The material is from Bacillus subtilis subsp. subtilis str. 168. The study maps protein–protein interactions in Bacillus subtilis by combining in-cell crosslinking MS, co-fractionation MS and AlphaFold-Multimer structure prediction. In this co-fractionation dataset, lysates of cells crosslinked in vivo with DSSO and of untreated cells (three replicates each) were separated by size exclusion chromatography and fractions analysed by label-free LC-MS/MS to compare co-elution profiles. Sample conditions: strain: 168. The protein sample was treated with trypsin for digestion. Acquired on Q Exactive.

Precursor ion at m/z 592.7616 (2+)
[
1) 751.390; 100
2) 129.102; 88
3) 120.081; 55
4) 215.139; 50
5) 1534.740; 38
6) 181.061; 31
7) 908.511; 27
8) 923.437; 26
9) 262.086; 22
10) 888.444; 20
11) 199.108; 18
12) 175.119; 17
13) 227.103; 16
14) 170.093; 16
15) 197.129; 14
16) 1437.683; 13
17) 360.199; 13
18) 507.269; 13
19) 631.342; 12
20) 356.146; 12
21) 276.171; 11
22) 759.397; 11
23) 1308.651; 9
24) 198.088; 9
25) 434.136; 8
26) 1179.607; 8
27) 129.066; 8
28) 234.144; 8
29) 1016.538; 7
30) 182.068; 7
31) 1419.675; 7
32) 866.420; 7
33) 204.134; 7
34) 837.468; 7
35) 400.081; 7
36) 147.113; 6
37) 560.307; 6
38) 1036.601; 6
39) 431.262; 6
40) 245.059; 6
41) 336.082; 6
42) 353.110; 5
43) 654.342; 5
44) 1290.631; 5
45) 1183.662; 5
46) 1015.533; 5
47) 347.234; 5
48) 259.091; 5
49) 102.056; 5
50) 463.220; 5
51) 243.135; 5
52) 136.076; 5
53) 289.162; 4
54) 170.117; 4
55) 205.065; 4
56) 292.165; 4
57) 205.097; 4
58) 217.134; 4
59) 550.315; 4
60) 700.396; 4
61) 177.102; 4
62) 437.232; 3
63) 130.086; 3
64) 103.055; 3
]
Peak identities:
m/z 175.119: y1
m/z 289.162: y2
m/z 360.199: y3
m/z 507.269: y4
m/z 654.342: y5
m/z 751.390: y6
m/z 866.420: y7
m/z 923.437: y8
m/z 262.086: b2
m/z 434.136: b4
m/z 198.088: b2-CH4SO
m/z 245.059: b2-NH3
m/z 120.081: imm(F)
Sequence: NM[Oxidation]GDPFFANR (99%)
Monoisotopic mass: 1183.5080 Da
Explained intensity: 33%
Bond coverage: 8 of 9
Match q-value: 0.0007
Source protein: Probable N-acetyl-alpha-D-glucosaminyl L-malate deacetylase 2 (bshB2, O31857)
Organism: Bacillus subtilis
Observed mass: 1183.509 Da
Stretches of unproven order: N1-M2